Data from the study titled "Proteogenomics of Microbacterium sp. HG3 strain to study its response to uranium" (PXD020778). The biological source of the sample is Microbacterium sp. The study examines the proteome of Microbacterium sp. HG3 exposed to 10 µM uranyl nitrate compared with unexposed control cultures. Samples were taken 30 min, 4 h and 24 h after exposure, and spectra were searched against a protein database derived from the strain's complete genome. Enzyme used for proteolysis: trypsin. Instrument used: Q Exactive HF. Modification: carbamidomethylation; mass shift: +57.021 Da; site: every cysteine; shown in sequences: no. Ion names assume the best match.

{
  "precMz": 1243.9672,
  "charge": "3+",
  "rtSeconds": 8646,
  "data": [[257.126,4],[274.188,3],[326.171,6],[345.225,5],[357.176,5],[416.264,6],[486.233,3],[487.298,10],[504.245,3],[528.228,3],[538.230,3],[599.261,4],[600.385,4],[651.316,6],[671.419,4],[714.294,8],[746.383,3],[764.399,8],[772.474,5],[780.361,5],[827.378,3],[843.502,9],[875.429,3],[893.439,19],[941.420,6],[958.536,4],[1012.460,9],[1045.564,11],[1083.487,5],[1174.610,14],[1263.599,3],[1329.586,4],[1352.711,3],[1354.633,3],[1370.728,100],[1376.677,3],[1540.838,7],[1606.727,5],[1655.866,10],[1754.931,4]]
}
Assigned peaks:
y2	274.188
y3	345.225
y4	416.264
y5	487.298
y6	600.385
y7	671.419
y8	772.474
y9	843.502
y10	958.536
y11	1045.564
y12	1174.610
y14	1370.728
y16	1540.838
y17	1655.866
y18	1754.931
b4	357.176
b5	504.245
b6	651.316
b7	764.399
b8	893.439
b12	1263.599
b13	1376.677
b15	1606.727
y14-H2O	1352.711
b5-H2O	486.233
b7-H2O	746.383
b8-H2O	875.429
NAA internal	257.126
PVE internal	326.171
PVESD internal	528.228
Peptide call: LAGDFFLEPDSALDDINAAVDGLPVESDATAIAAAVR 0.90
Theoretical neutral mass: 3728.8421 Da | Precursor error: +10.1 ppm | Explained intensity: 85% | Bonds covered: 23 of 36 | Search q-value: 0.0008